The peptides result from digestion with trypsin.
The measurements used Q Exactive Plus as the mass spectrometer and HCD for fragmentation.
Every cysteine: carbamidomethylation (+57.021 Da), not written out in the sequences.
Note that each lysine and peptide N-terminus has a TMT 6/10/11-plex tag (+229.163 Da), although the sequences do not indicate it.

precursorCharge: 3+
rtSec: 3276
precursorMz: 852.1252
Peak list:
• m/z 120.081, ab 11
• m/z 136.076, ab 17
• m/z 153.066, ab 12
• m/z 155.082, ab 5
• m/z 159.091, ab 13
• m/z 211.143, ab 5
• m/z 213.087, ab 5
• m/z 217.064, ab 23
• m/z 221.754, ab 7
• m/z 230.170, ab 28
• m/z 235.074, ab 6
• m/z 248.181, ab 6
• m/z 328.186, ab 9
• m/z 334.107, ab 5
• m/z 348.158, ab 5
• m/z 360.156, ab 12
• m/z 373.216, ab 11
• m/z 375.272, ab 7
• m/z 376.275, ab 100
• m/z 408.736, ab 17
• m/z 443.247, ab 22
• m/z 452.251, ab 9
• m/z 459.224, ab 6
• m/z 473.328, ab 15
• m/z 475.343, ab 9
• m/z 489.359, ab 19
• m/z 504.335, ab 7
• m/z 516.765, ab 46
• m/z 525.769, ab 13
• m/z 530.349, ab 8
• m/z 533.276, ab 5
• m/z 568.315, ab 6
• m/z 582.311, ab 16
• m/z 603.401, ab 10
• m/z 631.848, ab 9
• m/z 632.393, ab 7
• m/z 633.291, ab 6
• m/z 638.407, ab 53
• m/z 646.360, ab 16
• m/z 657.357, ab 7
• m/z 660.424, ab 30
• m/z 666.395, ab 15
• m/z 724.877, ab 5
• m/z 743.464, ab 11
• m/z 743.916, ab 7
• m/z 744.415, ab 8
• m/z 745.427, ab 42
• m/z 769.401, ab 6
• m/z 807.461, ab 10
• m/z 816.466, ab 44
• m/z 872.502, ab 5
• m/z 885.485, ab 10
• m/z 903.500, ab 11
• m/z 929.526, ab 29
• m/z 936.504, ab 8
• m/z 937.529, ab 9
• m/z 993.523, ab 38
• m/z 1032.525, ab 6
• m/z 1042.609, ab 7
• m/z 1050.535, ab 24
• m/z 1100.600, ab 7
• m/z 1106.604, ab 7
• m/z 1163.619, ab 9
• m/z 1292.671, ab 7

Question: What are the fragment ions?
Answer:
376.275,y1
489.359,y2
603.401,y3
660.424,y4
807.461,y5
936.504,y6
993.523,y7
1106.604,y8
1292.671,y10
533.276,b3
646.360,b4
745.427,b5
816.466,b6
903.500,b7
1050.535,b8
1163.619,b9
743.464,y5-CH4SO
872.502,y6-CH4SO
929.526,y7-CH4SO
1042.609,y8-CH4SO
743.916,y12-H2O²⁺
885.485,b7-H2O
1032.525,b8-H2O
217.064,internal SM[Oxidation]-H2O
235.074,internal SM[Oxidation]
328.186,internal DLV
334.107,internal GEM[Oxidation]
348.158,internal SM[Oxidation]I
230.170,intact tag
744.415,y12-H2O²⁺ 13C

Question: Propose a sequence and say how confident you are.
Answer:
1. STDLVASM[Oxidation]IVDALGEM[Oxidation]GNIK, probability 0.99

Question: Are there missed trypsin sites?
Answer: It has none.

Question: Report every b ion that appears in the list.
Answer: b3, b4, b5, b6, b7, b8 and b9.

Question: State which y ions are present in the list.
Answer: y1, y2, y3, y4, y5, y6, y7, y8 and y10.

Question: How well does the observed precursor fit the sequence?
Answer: The theoretical m/z is 852.1218, which gives an error of +4.0 ppm.